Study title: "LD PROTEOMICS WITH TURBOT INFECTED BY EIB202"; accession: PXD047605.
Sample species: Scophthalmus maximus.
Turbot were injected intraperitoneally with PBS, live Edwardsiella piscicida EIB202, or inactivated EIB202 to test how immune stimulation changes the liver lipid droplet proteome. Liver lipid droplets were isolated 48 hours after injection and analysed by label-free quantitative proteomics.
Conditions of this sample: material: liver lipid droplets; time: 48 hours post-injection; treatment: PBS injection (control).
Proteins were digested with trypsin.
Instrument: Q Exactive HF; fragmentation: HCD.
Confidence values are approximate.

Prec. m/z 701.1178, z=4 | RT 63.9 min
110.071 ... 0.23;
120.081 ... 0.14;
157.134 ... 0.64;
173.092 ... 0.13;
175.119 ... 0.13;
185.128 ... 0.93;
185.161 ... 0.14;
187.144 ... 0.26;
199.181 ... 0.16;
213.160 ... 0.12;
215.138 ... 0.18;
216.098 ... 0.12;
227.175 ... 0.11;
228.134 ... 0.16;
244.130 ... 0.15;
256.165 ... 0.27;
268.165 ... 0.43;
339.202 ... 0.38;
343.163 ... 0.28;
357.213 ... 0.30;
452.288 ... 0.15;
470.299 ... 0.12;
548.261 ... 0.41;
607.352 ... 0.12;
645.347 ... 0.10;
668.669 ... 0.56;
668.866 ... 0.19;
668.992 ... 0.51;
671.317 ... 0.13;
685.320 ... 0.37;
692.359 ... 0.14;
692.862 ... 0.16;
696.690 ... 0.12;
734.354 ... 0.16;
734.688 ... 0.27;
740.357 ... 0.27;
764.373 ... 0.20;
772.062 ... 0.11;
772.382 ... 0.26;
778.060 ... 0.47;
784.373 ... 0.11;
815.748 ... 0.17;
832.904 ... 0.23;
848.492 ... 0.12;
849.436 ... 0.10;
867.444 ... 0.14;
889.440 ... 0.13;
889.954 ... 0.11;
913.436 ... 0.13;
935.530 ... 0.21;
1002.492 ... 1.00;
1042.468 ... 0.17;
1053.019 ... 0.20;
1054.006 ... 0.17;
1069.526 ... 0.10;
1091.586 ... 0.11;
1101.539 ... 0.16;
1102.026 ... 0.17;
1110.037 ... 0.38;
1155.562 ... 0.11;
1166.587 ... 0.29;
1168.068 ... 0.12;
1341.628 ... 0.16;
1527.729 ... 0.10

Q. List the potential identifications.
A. IAATILNTPELHSVWLEEVHGMANR [99%]

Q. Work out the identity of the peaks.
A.
175.12	y1
548.26	y5
685.32	y6
343.16	y6^2+
784.37	y7
913.44	y8
1042.47	y9
1155.56	y10
1341.63	y11
671.32	y11^2+
1527.73	y13
764.37	y13^2+
832.90	y14^2+
889.44	y15^2+
1002.49	y17^2+
668.67	y17^3+
1053.02	y18^2+
1110.04	y19^2+
740.36	y19^3+
1166.59	y20^2+
778.06	y20^3+
815.75	y21^3+
849.44	y22^3+
185.13	b2
256.17	b3
357.21	b4
470.30	b5
1101.54	y19-NH3^2+
339.20	b4-H2O
452.29	b5-H2O
157.13	a2
173.09	int. AT
187.14	int. TI-CO
199.18	int. IL-CO
215.14	int. TI
216.10	int. NT
227.18	int. IL
228.13	int. LN
244.13	int. AAT
110.07	imm H

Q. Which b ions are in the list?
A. b2, b3, b4 and b5.

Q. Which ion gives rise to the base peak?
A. It is y17^2+ at m/z 1002.492: the last 17 residues (PELHSVWLEEVHGMANR), charge 2+.

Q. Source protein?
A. Aspartate aminotransferase (LOC118301809, A0A8D3C9M4), residues 337 to 361; it is shared, with other genes numbering 1.

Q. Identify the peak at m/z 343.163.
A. You are looking at y6^2+ at m/z 343.163, which corresponds to the last 6 residues (HGMANR), charge 2+.